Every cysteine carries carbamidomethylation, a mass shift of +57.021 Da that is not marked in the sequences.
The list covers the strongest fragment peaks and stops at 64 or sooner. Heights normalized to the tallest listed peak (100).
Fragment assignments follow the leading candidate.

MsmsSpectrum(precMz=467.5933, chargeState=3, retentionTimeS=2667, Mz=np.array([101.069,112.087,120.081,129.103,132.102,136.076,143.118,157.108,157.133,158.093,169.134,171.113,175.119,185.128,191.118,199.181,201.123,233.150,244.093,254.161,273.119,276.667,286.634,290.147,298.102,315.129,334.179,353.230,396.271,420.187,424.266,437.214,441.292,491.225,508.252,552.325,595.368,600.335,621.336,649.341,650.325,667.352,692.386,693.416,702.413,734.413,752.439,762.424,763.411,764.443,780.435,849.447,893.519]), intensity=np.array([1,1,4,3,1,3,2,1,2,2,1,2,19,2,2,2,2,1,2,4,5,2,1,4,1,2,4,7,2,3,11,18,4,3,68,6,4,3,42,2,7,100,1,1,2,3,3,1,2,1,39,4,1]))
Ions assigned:
  175.119 y(1)
  290.147 y(2)
  437.214 y(3)
  508.252 y(4)
  621.336 y(5)
  734.413 y(6)
  849.447 y(7)
  254.161 b(2)
  353.230 b(3)
  424.266 b(4)
  552.325 b(5)
  276.667 b(5)++
  667.352 b(6)
  334.179 b(6)++
  780.435 b(7)
  893.519 b(8)
  157.108 y(1)-H2O
  158.093 y(1)-NH3
  273.119 y(2)-NH3
  420.187 y(3)-NH3
  491.225 y(4)-NH3
  649.341 b(6)-H2O
  650.325 b(6)-NH3
  762.424 b(7)-H2O
  763.411 b(7)-NH3
  396.271 a(4)
  752.439 a(7)
  143.118 int. VA-CO
  157.133 int. IA-CO
  171.113 int. VA
  185.128 int. IA
  244.093 int. QD
  315.129 int. AQD
  101.069 Q immonium
  112.087 R-NH3 immonium
  120.081 F immonium
Possible peptides: {"RPVAQDLIAFDR": "99%"}
Mods: none
Calculated monoisotopic mass: 1399.7572 Da
Matched intensity: 92%
Backbone bonds with an ion: 10 of 11
Protein match: Phenol 2-monooxygenase (SMACR_03046, A0A8S8ZU06)
Location: 386-397
Species: Sordaria macrospora
Order taken from the database: R1-P2

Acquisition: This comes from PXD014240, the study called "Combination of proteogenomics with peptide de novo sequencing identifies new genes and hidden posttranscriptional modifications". Source species: Sordaria macrospora. Conditions of this sample: strain: R19027 (wild type); genotype: wild type; genome: PRJNA391581; material: mycelium; time: 7 days; medium: BMM liquid medium; method: trypsin digestion, pH 8. The digest was prepared with trypsin.